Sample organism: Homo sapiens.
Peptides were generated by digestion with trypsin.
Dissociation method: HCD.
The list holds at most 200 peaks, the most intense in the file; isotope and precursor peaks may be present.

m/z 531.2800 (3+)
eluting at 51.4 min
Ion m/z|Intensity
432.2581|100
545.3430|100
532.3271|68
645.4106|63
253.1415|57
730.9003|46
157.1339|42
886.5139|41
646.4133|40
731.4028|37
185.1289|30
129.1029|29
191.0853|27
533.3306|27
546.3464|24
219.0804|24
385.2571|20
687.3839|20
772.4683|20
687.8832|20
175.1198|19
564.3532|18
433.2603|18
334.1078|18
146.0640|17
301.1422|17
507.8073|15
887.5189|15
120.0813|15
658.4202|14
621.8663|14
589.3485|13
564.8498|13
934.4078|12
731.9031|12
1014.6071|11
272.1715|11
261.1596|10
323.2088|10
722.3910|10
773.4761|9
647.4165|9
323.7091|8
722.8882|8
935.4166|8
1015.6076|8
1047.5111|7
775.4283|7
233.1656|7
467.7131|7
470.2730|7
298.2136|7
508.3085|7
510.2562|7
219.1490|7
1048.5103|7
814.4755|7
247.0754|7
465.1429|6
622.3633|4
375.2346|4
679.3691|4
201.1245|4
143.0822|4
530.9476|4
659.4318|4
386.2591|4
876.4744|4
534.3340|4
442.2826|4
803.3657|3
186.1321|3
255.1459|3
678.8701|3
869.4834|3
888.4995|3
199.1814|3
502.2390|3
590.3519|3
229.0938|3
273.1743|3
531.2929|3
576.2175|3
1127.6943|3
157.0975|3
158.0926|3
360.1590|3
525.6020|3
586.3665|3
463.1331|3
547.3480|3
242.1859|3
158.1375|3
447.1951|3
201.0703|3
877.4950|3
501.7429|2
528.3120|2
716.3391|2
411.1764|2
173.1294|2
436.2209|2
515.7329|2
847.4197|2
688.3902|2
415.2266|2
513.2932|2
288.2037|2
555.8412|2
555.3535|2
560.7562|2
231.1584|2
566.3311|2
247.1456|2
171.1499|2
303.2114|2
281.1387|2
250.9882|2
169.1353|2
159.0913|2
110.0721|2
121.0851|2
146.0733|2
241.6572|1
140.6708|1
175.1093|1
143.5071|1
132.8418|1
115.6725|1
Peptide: MSMDLKNNLLGSLR
Confidence in the match: 99%
Molecular formula: C66H118N20O21S2; Calculated mass: 1590.8222 Da; Precursor error: -2.5 ppm; Matched intensity: 54%; Backbone bonds with an ion: 13 of 13; Organism: Homo sapiens; Stretches of unproven order: none
Fragment annotation: 158.0926 = y1-NH3 | 173.1294 = internal-SL-CO | 175.1198 = y1 | 191.0853 = a2 | 201.0703 = b2-H2O | 201.1245 = internal-SL | 219.0804 = b2 | 229.0938 = internal-NN | 242.1859 = internal-LK | 247.0754 = internal-MD | 288.2037 = y2 | 334.1078 = internal-SMD | 360.1590 = internal-MDL | 375.2346 = y3 | 415.2266 = y4-NH3 | 432.2581 = y4 | 433.2603 = y4 isotope | 447.1951 = internal-SMDL | 465.1429 = b4 | 467.7131 = b8++ | 470.2730 = internal-LKNN | 507.8073 = y9++ | 508.3085 = y9++ isotope | 525.6020 = parent-NH3+++ | 528.3120 = y5-NH3 | 545.3430 = y5 | 546.3464 = y5 isotope | 547.3480 = y5 2nd isotope | 555.8412 = y10-NH3++ | 564.3532 = y10++ | 564.8498 = y10++ isotope | 621.8663 = y11++ | 622.3633 = y11++ isotope | 658.4202 = y6 | 678.8701 = y12-NH3++ | 679.3691 = y12-NH3++ isotope | 687.3839 = y12++ | 687.8832 = y12++ isotope | 688.3902 = y12++ 2nd isotope | 722.3910 = y13-NH3++ | 722.8882 = y13-NH3++ isotope | 730.9003 = y13++ | 731.4028 = y13++ isotope | 731.9031 = y13++ 2nd isotope | 772.4683 = y7 | 773.4761 = y7 isotope | 869.4834 = y8-NH3 | 886.5139 = y8 | 887.5189 = y8 isotope | 934.4078 = b8 | 935.4166 = b8 isotope | 1014.6071 = y9 | 1015.6076 = y9 isotope | 1127.6943 = y10